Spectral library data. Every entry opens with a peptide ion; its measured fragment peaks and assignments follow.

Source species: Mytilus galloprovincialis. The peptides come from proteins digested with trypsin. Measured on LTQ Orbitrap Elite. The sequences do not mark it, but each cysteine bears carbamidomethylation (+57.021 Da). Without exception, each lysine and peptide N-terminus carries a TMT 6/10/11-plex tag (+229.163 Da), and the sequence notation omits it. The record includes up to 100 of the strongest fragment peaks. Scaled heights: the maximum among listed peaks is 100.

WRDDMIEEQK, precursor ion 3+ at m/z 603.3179
```text
m/z 101.070 | int 3 | label Imm-Q
m/z 102.055 | int 9 | label Imm-E
m/z 104.052 | int 6 | label Imm-M
m/z 110.071 | int 4
m/z 120.081 | int 4
m/z 136.075 | int 2
m/z 147.112 | int 2
m/z 159.092 | int 3 | label Imm-W
m/z 175.119 | int 2
m/z 186.153 | int 3
m/z 188.159 | int 5
m/z 191.118 | int 5
m/z 207.113 | int 3
m/z 213.087 | int 2
m/z 217.136 | int 3
m/z 218.150 | int 3
m/z 219.112 | int 5
m/z 230.170 | int 60 | label whole tag
m/z 241.082 | int 3
m/z 243.133 | int 2
m/z 253.241 | int 63
m/z 253.254 | int 51
m/z 255.248 | int 55
m/z 255.261 | int 74
m/z 258.145 | int 3
m/z 259.262 | int 67
m/z 259.274 | int 57
m/z 261.268 | int 84
m/z 263.275 | int 2
m/z 295.684 | int 2
m/z 308.200 | int 4
m/z 330.182 | int 4
m/z 330.270 | int 3
m/z 351.311 | int 3
m/z 352.705 | int 2
m/z 376.275 | int 34 | label y1+
m/z 388.254 | int 3 | label a1+
m/z 416.249 | int 5 | label b1+
m/z 443.305 | int 2
m/z 453.228 | int 3
m/z 467.226 | int 5 | label b5++
m/z 486.324 | int 3 | label y2-H2O+
m/z 487.308 | int 7 | label y2-NH3+
m/z 504.334 | int 25 | label y2+
m/z 509.770 | int 4
m/z 523.768 | int 2 | label b6++
m/z 555.324 | int 4 | label b2-NH3+
m/z 572.293 | int 2
m/z 572.349 | int 2 | label b2+
m/z 576.390 | int 4
m/z 582.144 | int 2
m/z 590.361 | int 2
m/z 615.363 | int 5 | label y3-H2O+
m/z 633.376 | int 23 | label y3+
m/z 638.811 | int 2
m/z 644.278 | int 3
m/z 645.280 | int 7
m/z 647.285 | int 6
m/z 653.314 | int 3
m/z 657.351 | int 4
m/z 670.350 | int 9 | label b3-NH3+
m/z 687.375 | int 14 | label b3+
m/z 713.390 | int 4
m/z 730.416 | int 24
m/z 744.408 | int 5 | label y4-H2O+
m/z 745.383 | int 2
m/z 760.377 | int 2
m/z 762.419 | int 28 | label y4+
m/z 785.377 | int 58 | label b4-NH3+
m/z 802.404 | int 100 | label b4+
m/z 825.406 | int 2
m/z 841.920 | int 2
m/z 875.504 | int 7 | label y5+
m/z 888.414 | int 4
m/z 905.449 | int 2 | label a5+
m/z 916.418 | int 18 | label b5-NH3+
m/z 918.412 | int 2
m/z 933.443 | int 7 | label b5+
m/z 1006.546 | int 5 | label y6+
m/z 1018.530 | int 4
m/z 1147.577 | int 15 | label a7+
m/z 1158.539 | int 5 | label b7-NH3+
m/z 1175.563 | int 10 | label b7+
m/z 1276.614 | int 5 | label a8+
m/z 1287.575 | int 2 | label b8-NH3+
m/z 1292.557 | int 2
m/z 1295.552 | int 2
m/z 1304.601 | int 3 | label b8+
m/z 1381.600 | int 2
m/z 1405.651 | int 2
m/z 1474.652 | int 6
m/z 1491.668 | int 4
m/z 1493.681 | int 5
m/z 1494.671 | int 8
m/z 1497.701 | int 5
m/z 1499.689 | int 2
m/z 1650.803 | int 9
m/z 1652.808 | int 3
m/z 1749.342 | int 2
m/z 2350.125 | int 4
```
Conf.: 99%

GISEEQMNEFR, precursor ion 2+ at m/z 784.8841
```text
m/z 101.071 | int 7 | label Imm-Q
m/z 102.054 | int 13 | label Imm-E
m/z 104.052 | int 9 | label Imm-M
m/z 112.087 | int 6 | label Imm-R-NH3
m/z 114.610 | int 6
m/z 115.086 | int 6
m/z 120.081 | int 18 | label Imm-F
m/z 136.098 | int 5
m/z 143.118 | int 5
m/z 158.092 | int 16 | label y1-NH3+
m/z 173.149 | int 8
m/z 175.119 | int 53 | label y1+
m/z 175.336 | int 5
m/z 186.152 | int 12
m/z 188.160 | int 13
m/z 208.760 | int 7
m/z 223.740 | int 6
m/z 226.083 | int 6
m/z 230.170 | int 87 | label whole tag
m/z 240.098 | int 7
m/z 244.093 | int 6
m/z 251.248 | int 89
m/z 253.242 | int 66
m/z 253.254 | int 100
m/z 257.255 | int 80
m/z 257.268 | int 66
m/z 259.139 | int 6
m/z 259.262 | int 79
m/z 259.274 | int 77
m/z 278.359 | int 5
m/z 287.191 | int 33 | label b1+
m/z 287.352 | int 6
m/z 305.103 | int 5
m/z 305.161 | int 14 | label y2-NH3+
m/z 313.691 | int 5
m/z 315.258 | int 11
m/z 322.187 | int 29 | label y2+
m/z 324.801 | int 7
m/z 326.595 | int 5
m/z 343.255 | int 9
m/z 346.188 | int 6
m/z 355.208 | int 7
m/z 356.192 | int 13
m/z 356.376 | int 7
m/z 358.800 | int 5
m/z 372.281 | int 26 | label a2+
m/z 373.218 | int 6
m/z 375.134 | int 6 | label internal MNE
m/z 386.298 | int 5
m/z 395.530 | int 6
m/z 400.275 | int 15 | label b2+
m/z 401.855 | int 5
m/z 416.897 | int 5
m/z 424.139 | int 6
m/z 435.262 | int 6
m/z 439.205 | int 5
m/z 448.105 | int 5
m/z 450.264 | int 9
m/z 450.605 | int 6
m/z 458.280 | int 17
m/z 463.464 | int 8
m/z 463.671 | int 5
m/z 474.182 | int 7 | label internal SEEQ
m/z 487.307 | int 12 | label b3+
m/z 501.530 | int 6
m/z 506.731 | int 6
m/z 518.709 | int 6
m/z 548.244 | int 10 | label y4-NH3+
m/z 561.222 | int 6
m/z 565.276 | int 6 | label y4+
m/z 588.354 | int 17 | label a4+
m/z 616.351 | int 33 | label b4+
m/z 695.524 | int 6
m/z 713.321 | int 7
m/z 745.388 | int 24 | label b5+
m/z 762.417 | int 10
m/z 770.370 | int 6
m/z 820.443 | int 7
m/z 824.365 | int 14 | label y6+
m/z 873.459 | int 28 | label b6+
m/z 873.535 | int 7
m/z 880.691 | int 7
m/z 953.409 | int 18 | label y7+
m/z 980.763 | int 11
m/z 995.182 | int 8
m/z 1004.481 | int 14 | label b7+
m/z 1064.535 | int 9
m/z 1072.825 | int 8
m/z 1095.357 | int 10
m/z 1111.535 | int 18
m/z 1169.476 | int 11 | label y9+
m/z 1243.090 | int 9
m/z 1254.160 | int 9
m/z 1340.591 | int 9
m/z 1395.594 | int 12
m/z 1410.624 | int 31
m/z 1412.620 | int 25
m/z 1538.477 | int 11
m/z 1554.290 | int 10
m/z 1567.379 | int 9
```
Conf.: 99%

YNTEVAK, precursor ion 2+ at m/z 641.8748
```text
m/z 101.100 | int 1
m/z 132.141 | int 2
m/z 136.076 | int 3 | label Imm-Y
m/z 159.134 | int 1
m/z 173.150 | int 3
m/z 175.156 | int 2
m/z 186.153 | int 4
m/z 188.160 | int 10
m/z 198.087 | int 2
m/z 216.098 | int 5
m/z 218.150 | int 1
m/z 229.166 | int 2
m/z 229.186 | int 1
m/z 230.170 | int 90 | label whole tag
m/z 231.097 | int 2
m/z 248.180 | int 1
m/z 251.248 | int 48
m/z 255.249 | int 51
m/z 255.261 | int 67
m/z 257.255 | int 68
m/z 259.262 | int 85
m/z 259.275 | int 64
m/z 261.268 | int 100
m/z 289.187 | int 1
m/z 327.130 | int 1 | label internal NTE-H2O
m/z 330.271 | int 1
m/z 333.216 | int 1
m/z 345.141 | int 2 | label internal NTE
m/z 351.312 | int 5
m/z 365.239 | int 13 | label a1+
m/z 376.276 | int 18 | label y1+
m/z 393.234 | int 13 | label b1+
m/z 410.259 | int 1
m/z 444.208 | int 1 | label internal NTEV
m/z 447.313 | int 18 | label y2+
m/z 458.280 | int 1
m/z 479.281 | int 2 | label a2+
m/z 507.277 | int 11 | label b2+
m/z 546.382 | int 10 | label y3+
m/z 573.308 | int 2
m/z 580.330 | int 8 | label a3+
m/z 590.311 | int 1 | label b3-H2O+
m/z 608.325 | int 7 | label b3+
m/z 657.407 | int 1 | label y4-H2O+
m/z 665.343 | int 1
m/z 675.423 | int 8 | label y4+
m/z 678.327 | int 2
m/z 693.336 | int 2
m/z 703.351 | int 1
m/z 709.372 | int 12 | label a4+
m/z 719.353 | int 2 | label b4-H2O+
m/z 720.339 | int 2 | label b4-NH3+
m/z 737.367 | int 29 | label b4+
m/z 776.473 | int 4 | label y5+
m/z 808.446 | int 4 | label a5+
m/z 819.411 | int 1 | label b5-NH3+
m/z 836.435 | int 12 | label b5+
m/z 890.515 | int 9 | label y6+
m/z 901.477 | int 2
m/z 907.473 | int 6 | label b6+
m/z 925.471 | int 2
m/z 968.471 | int 1
m/z 1053.581 | int 5
m/z 1108.582 | int 3
m/z 1124.613 | int 10
m/z 1125.614 | int 25
m/z 1127.617 | int 4
m/z 1129.606 | int 1
m/z 1282.736 | int 17 | label parent+
```
Conf.: 99%

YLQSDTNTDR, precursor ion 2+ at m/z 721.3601
```text
m/z 112.086 | int 4 | label Imm-R-NH3
m/z 116.070 | int 4
m/z 136.075 | int 11 | label Imm-Y
m/z 154.570 | int 2
m/z 158.092 | int 10 | label y1-NH3+
m/z 170.092 | int 2
m/z 171.076 | int 3
m/z 173.149 | int 9
m/z 175.119 | int 67 | label y1+
m/z 175.156 | int 3
m/z 181.060 | int 2
m/z 186.153 | int 7
m/z 188.103 | int 2
m/z 188.160 | int 9
m/z 189.087 | int 3
m/z 198.087 | int 4
m/z 199.071 | int 4
m/z 212.103 | int 2
m/z 216.097 | int 11
m/z 217.082 | int 4
m/z 225.123 | int 2
m/z 229.167 | int 2
m/z 230.170 | int 100 | label whole tag
m/z 236.105 | int 2
m/z 239.114 | int 3
m/z 242.150 | int 5
m/z 247.197 | int 3
m/z 250.204 | int 2
m/z 251.248 | int 83
m/z 253.254 | int 83
m/z 255.248 | int 63
m/z 255.261 | int 67
m/z 257.255 | int 61
m/z 259.261 | int 59
m/z 259.274 | int 49
m/z 273.119 | int 10 | label y2-NH3+
m/z 286.104 | int 3 | label internal SDT-H2O
m/z 290.146 | int 5 | label y2+
m/z 299.135 | int 3
m/z 304.114 | int 3 | label internal SDT
m/z 330.234 | int 8
m/z 331.126 | int 5 | label internal QSD
m/z 351.311 | int 7
m/z 356.158 | int 2
m/z 358.230 | int 5
m/z 365.238 | int 30 | label a1+
m/z 366.144 | int 2
m/z 370.138 | int 2
m/z 371.119 | int 2
m/z 374.167 | int 4 | label y3-NH3+
m/z 376.276 | int 4
m/z 383.391 | int 2
m/z 391.193 | int 4 | label y3+
m/z 392.229 | int 2
m/z 393.233 | int 36 | label b1+
m/z 401.179 | int 3
m/z 414.164 | int 2
m/z 415.147 | int 3
m/z 432.173 | int 4 | label internal QSDT
m/z 438.459 | int 2
m/z 446.777 | int 2
m/z 475.227 | int 4
m/z 478.323 | int 7 | label a2+
m/z 478.637 | int 2
m/z 488.211 | int 6 | label y4-NH3+
m/z 504.334 | int 6
m/z 504.517 | int 2
m/z 505.237 | int 6 | label y4+
m/z 506.317 | int 23 | label b2+
m/z 523.345 | int 6
m/z 557.434 | int 2
m/z 562.259 | int 4
m/z 587.929 | int 2
m/z 588.273 | int 2 | label y5-H2O+
m/z 606.284 | int 46 | label y5+
m/z 606.380 | int 3 | label a3+
m/z 634.376 | int 18 | label b3+
m/z 636.321 | int 9
m/z 704.291 | int 4 | label y6-NH3+
m/z 737.367 | int 3
m/z 743.099 | int 4
m/z 808.342 | int 7 | label y7+
m/z 836.434 | int 33 | label b5+
m/z 889.455 | int 3
m/z 906.447 | int 2
m/z 919.377 | int 4 | label y8-NH3+
m/z 936.400 | int 7 | label y8+
m/z 1031.484 | int 2 | label y9-H2O+
m/z 1049.483 | int 13 | label y9+
m/z 1083.048 | int 3
m/z 1153.252 | int 3
m/z 1212.547 | int 5
m/z 1240.920 | int 3
m/z 1267.570 | int 7
m/z 1269.567 | int 7
m/z 1283.582 | int 8
m/z 1284.575 | int 14
m/z 1286.594 | int 29
m/z 1307.725 | int 3
m/z 1428.095 | int 3
```
Conf.: 99%

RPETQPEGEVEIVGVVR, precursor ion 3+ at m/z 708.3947
```text
m/z 101.070 | int 6 | label Imm-Q
m/z 102.054 | int 10 | label Imm-E
m/z 112.087 | int 9 | label Imm-R-NH3
m/z 120.081 | int 17
m/z 136.076 | int 64
m/z 158.092 | int 15 | label y1-NH3+
m/z 173.149 | int 6
m/z 175.119 | int 73 | label y1+
m/z 187.071 | int 10
m/z 188.160 | int 6
m/z 199.108 | int 8
m/z 227.103 | int 9
m/z 229.118 | int 8
m/z 230.171 | int 84 | label whole tag
m/z 235.107 | int 6
m/z 251.248 | int 73
m/z 253.242 | int 79
m/z 253.255 | int 68
m/z 255.145 | int 8
m/z 255.261 | int 76
m/z 257.268 | int 79
m/z 259.262 | int 95
m/z 261.269 | int 100
m/z 273.214 | int 14
m/z 274.103 | int 18
m/z 284.124 | int 11
m/z 295.203 | int 15
m/z 301.244 | int 12
m/z 318.123 | int 8
m/z 321.156 | int 14
m/z 343.213 | int 6
m/z 345.197 | int 42
m/z 369.244 | int 8
m/z 376.276 | int 6
m/z 407.242 | int 6
m/z 421.238 | int 7 | label b5++
m/z 430.276 | int 13 | label y4+
m/z 464.272 | int 21
m/z 480.258 | int 43
m/z 492.265 | int 22
m/z 497.281 | int 8
m/z 513.314 | int 10
m/z 520.288 | int 6 | label y10-NH3++
m/z 529.346 | int 10 | label y5+
m/z 539.340 | int 5
m/z 547.811 | int 5
m/z 572.370 | int 10
m/z 577.274 | int 7
m/z 589.397 | int 13
m/z 592.328 | int 7
m/z 593.314 | int 35
m/z 594.303 | int 11
m/z 595.284 | int 7
m/z 595.340 | int 6 | label b3-NH3+
m/z 621.309 | int 75
m/z 627.318 | int 12 | label b9++
m/z 634.223 | int 5
m/z 642.429 | int 19 | label y6+
m/z 647.338 | int 6
m/z 664.351 | int 42
m/z 677.379 | int 5
m/z 684.360 | int 24
m/z 687.397 | int 12
m/z 690.328 | int 10
m/z 713.413 | int 7 | label b4+
m/z 741.371 | int 13 | label b11++
m/z 756.307 | int 13
m/z 771.468 | int 18 | label y7+
m/z 813.471 | int 10 | label a5+
m/z 815.457 | int 13
m/z 821.384 | int 7
m/z 824.441 | int 7 | label b5-NH3+
m/z 841.468 | int 10 | label b5+
m/z 870.543 | int 22 | label y8+
m/z 913.408 | int 5
m/z 931.548 | int 8
m/z 935.426 | int 20
m/z 1056.609 | int 17 | label y10+
m/z 1069.399 | int 5
m/z 1072.479 | int 10
m/z 1086.450 | int 8
m/z 1095.604 | int 6
m/z 1185.636 | int 18 | label y11+
m/z 1209.578 | int 16
m/z 1212.578 | int 14
m/z 1240.543 | int 7
m/z 1256.545 | int 6
m/z 1257.161 | int 5
m/z 1257.562 | int 17
m/z 1258.541 | int 10
m/z 1259.557 | int 11
m/z 1282.701 | int 21 | label y12+
m/z 1334.685 | int 14 | label b10-H2O+
m/z 1335.688 | int 18 | label b10-NH3+
m/z 1436.721 | int 11
m/z 1533.946 | int 6
m/z 1541.916 | int 6
m/z 1562.512 | int 6
m/z 1593.995 | int 7
m/z 1929.924 | int 7
```
Conf.: 99%